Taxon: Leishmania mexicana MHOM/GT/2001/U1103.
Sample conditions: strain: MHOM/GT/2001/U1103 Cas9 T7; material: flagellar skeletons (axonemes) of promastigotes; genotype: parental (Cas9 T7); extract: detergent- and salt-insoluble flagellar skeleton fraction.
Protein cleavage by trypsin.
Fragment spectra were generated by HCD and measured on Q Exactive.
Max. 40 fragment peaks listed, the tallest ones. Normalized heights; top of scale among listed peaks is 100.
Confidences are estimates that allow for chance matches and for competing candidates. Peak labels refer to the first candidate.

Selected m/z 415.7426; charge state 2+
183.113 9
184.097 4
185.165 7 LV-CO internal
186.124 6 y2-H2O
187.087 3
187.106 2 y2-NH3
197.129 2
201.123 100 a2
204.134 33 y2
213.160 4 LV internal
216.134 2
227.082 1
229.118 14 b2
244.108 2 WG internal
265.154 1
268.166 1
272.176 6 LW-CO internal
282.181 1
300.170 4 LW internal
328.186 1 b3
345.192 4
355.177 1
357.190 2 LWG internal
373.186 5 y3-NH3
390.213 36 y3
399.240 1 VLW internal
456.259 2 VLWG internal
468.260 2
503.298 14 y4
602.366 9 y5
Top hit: DLVLWGK
How sure: 98%
Calculated monoisotopic mass: 829.4698 Da
Precursor error: +1.0 ppm
Matched intensity: 89%
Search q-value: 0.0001
Protein: Radial spoke head protein 9 homolog (LMXM_32_2500, E9B489)
Position in protein: 40-46
Taxon: Leishmania mexicana